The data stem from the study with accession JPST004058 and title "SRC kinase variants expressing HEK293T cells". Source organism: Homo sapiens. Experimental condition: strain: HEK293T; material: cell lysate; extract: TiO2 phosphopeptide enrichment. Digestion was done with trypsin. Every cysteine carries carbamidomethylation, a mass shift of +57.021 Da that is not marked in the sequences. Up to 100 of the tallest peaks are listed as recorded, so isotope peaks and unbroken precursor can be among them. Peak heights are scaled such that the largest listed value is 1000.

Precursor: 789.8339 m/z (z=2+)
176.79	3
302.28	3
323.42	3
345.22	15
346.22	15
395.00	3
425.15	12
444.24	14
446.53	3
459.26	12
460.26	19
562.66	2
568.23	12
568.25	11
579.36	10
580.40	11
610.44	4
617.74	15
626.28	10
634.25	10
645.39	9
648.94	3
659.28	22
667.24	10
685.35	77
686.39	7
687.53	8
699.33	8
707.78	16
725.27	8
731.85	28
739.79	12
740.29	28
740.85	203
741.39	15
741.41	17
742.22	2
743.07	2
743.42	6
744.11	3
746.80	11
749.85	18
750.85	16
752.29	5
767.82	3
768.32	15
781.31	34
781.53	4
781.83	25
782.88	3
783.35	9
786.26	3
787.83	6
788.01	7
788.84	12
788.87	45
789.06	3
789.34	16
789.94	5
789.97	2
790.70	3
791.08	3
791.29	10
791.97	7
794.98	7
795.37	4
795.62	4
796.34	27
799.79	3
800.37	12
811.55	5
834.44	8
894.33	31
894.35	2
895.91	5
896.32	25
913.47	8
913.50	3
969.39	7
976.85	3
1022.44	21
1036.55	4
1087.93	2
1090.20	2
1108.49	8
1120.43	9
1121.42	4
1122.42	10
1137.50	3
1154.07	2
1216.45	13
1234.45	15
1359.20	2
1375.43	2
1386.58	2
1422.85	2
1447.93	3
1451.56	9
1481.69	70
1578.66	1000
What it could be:
  VRY[Phospho]S[Phospho]LDPENPTK [0.99]
Modified residues: phosphorylation on Y3 and phosphorylation on S4; Calculated monoisotopic mass: 1577.6528 Da; Bonds covered: 6 of 11; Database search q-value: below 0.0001; Protein: Large ribosomal subunit protein uL22 (RPL17, P18621); Position in protein: 2-13
Labelled peaks: 345.22 (y3); 459.26 (y4); 685.35 (y6); 800.37 (y7); 913.47 (y8); 740.29 (y11^2); 894.33 (b6); 1120.43 (b8); 1234.45 (b9); 617.74 (b9^2); 783.35 (y7-17); 568.23 (b4-98); 796.34 (b6-98); 1022.44 (b8-98); 1216.45 (b9-18); 707.78 (b11-18^2); 740.85 (precursor-98^2); 781.31 (precursor-17^2); 1578.66 (precursor)